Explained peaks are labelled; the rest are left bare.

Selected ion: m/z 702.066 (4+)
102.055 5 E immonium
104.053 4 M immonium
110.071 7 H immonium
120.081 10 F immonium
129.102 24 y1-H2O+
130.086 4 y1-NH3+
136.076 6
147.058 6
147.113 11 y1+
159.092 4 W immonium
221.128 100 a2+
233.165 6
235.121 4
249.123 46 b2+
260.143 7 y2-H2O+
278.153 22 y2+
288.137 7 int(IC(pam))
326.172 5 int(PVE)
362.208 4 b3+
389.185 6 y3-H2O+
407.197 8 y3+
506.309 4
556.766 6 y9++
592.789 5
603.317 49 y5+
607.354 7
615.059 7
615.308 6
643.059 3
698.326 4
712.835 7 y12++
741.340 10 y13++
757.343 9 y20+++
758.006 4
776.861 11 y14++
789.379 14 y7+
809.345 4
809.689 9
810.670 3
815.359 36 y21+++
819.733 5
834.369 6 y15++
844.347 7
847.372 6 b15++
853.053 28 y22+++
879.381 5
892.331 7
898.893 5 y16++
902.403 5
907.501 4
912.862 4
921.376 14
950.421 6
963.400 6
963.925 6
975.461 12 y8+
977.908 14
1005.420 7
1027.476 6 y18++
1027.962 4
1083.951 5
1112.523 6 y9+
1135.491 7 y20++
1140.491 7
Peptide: TFIC(pam)SEKEEDAGPTNHWADPVEMK
Assignment confidence: probable
Other candidates: n/a
Molecular formula: C121H181N31O42S2
Theoretical neutral mass: 2804.2422 Da
Share of listed intensity explained: 73%
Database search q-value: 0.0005
Protein's organism: Akkermansia muciniphila
Precursor neutral mass: 2804.235 Da
Order not shown by the fragments: T1-F2, S5-E6, K7-E8, P13-N15, A18-D19, P20-V21

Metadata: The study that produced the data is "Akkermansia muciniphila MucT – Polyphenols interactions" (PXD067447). Source species: Akkermansia muciniphila ATCC BAA-835. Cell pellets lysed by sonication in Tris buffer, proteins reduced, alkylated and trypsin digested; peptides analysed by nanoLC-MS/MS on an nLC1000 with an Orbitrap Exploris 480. Sample details: strain: MucT (ATCC BAA-835); material: cells; medium: basal medium; treatment: vehicle control; time: 21 h. The protease here was trypsin. Fragmentation by HCD; spectra measured on Orbitrap Exploris 480.